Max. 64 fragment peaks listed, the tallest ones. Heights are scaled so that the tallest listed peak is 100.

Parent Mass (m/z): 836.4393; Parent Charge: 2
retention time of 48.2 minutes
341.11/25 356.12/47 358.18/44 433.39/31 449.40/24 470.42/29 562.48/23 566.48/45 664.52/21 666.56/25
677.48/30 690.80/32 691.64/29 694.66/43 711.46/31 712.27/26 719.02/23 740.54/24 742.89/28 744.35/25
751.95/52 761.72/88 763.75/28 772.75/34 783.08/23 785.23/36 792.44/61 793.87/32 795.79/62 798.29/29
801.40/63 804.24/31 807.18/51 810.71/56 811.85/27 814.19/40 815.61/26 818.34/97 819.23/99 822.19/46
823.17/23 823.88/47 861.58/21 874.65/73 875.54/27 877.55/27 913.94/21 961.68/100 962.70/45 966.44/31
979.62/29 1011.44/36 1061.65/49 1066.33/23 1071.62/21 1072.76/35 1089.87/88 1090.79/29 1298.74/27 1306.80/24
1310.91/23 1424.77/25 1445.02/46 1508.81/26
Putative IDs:
* NIGANLQSLQAEANTK, 99%
Modifications: none
Theoretical neutral mass: 1670.8588 Da
Explained intensity: 31%
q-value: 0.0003
Taxon: Butyrivibrio fibrisolvens
Residues whose order the peaks leave open: N1-I2, G3-N5, Q10-A11, T15-K16
Annotation:
341.11/25[none] 356.12/47[none] 358.18/44[none] 433.39/31[y4] 449.40/24[none] 470.42/29[b5] 562.48/23[y5] 566.48/45[b6-NH3] 664.52/21[none] 666.56/25[none]
677.48/30[none] 690.80/32[none] 691.64/29[none] 694.66/43[y13^2 or b7-NH3] 711.46/31[b7] 712.27/26[none] 719.02/23[none] 740.54/24[none] 742.89/28[none] 744.35/25[none]
751.95/52[none] 761.72/88[y7] 763.75/28[none] 772.75/34[none] 783.08/23[none] 785.23/36[none] 792.44/61[none] 793.87/32[none] 795.79/62[none] 798.29/29[none]
801.40/63[none] 804.24/31[none] 807.18/51[none] 810.71/56[none] 811.85/27[none] 814.19/40[none] 815.61/26[none] 818.34/97[none] 819.23/99[none] 822.19/46[none]
823.17/23[none] 823.88/47[none] 861.58/21[none] 874.65/73[y8] 875.54/27[y8 iso1] 877.55/27[none] 913.94/21[none] 961.68/100[y9] 962.70/45[y9 iso1] 966.44/31[none]
979.62/29[none] 1011.44/36[none] 1061.65/49[none] 1066.33/23[none] 1071.62/21[none] 1072.76/35[none] 1089.87/88[y10] 1090.79/29[y10 iso1] 1298.74/27[none] 1306.80/24[none]
1310.91/23[b13] 1424.77/25[b14] 1445.02/46[y14] 1508.81/26[b15-NH3]

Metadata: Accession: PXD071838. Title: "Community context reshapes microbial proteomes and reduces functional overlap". Protein cleavage by trypsin. The peptide ions were fragmented by CID. Fragments were measured at unit resolution, so match them within 0.5 m/z.